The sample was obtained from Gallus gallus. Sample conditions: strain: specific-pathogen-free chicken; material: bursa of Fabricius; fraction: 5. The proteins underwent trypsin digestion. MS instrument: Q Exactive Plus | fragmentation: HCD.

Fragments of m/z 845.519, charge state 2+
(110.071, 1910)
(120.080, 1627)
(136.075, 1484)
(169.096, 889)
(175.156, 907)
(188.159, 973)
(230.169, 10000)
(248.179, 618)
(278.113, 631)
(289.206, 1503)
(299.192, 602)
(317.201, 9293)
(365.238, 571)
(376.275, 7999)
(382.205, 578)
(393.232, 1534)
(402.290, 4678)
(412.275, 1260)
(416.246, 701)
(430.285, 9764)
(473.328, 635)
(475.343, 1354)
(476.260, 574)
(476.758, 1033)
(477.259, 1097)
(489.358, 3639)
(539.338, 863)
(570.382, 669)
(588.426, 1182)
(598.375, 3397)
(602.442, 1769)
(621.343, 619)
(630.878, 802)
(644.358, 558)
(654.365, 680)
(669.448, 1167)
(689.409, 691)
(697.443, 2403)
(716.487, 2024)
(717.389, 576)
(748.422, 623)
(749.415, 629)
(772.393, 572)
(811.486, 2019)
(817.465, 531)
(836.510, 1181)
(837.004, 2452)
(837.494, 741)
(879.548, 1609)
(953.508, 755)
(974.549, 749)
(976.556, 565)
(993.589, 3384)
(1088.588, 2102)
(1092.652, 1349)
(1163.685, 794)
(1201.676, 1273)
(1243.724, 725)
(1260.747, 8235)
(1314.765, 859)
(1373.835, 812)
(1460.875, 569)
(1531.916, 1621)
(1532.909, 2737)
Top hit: (tmt)-SLPAVNYNLLK(tmt)
Chance of being right: 99%
Chemical formula: C73[13C]8H134N16[15N]2O20
Bond coverage: 10 of 10
From protein: Rho GTPase-activating protein 24 (ARHGAP24, A0A8V0XM50)
Protein's organism: Gallus gallus
Neutral mass: 1689.023 Da
Interpreted peaks: {"376.28": "y1", "489.36": "y2", "602.44": "y3", "716.49": "y4", "879.55": "y5", "993.59": "y6", "1092.65": "y7", "1163.69": "y8", "1260.75": "y9", "630.88": "y9^2+", "1373.84": "y10", "317.20": "b1", "430.29": "b2", "598.38": "b4", "697.44": "b5", "811.49": "b6", "974.55": "b7", "1088.59": "b8", "1201.68": "b9", "1314.77": "b10", "976.56": "y6-NH3", "1243.72": "y9-NH3", "412.28": "b2-H2O", "289.21": "a1", "402.29": "a2", "570.38": "a4", "669.45": "a5", "836.51": "p-H2O^2+", "837.00": "p-NH3^2+", "169.10": "internal PA", "278.11": "internal NY", "382.21": "internal PAVN", "136.08": "imm(Y)", "230.17": "intact tag"}